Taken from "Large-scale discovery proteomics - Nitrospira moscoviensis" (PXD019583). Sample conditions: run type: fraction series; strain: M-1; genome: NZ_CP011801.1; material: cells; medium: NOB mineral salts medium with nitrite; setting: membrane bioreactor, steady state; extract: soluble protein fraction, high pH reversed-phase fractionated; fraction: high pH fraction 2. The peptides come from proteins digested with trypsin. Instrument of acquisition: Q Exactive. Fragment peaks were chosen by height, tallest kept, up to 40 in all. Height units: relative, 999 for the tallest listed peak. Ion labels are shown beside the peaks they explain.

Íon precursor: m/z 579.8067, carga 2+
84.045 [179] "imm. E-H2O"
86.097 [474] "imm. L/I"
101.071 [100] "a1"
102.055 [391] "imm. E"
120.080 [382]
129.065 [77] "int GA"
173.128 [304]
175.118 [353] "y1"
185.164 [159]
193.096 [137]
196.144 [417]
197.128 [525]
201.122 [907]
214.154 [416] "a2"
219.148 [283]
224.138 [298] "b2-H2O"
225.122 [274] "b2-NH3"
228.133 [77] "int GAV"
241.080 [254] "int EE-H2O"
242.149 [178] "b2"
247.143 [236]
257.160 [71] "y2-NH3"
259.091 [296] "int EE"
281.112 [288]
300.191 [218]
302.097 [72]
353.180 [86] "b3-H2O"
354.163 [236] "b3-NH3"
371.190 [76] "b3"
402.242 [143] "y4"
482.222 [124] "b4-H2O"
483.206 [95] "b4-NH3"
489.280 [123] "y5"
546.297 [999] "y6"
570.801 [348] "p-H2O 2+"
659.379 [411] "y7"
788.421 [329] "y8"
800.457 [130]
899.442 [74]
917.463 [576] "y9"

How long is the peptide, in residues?
It has 11 residues.

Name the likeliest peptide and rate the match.
QLEEIGSGAVR
Probability correct: 99%
Alternative assignments: n/a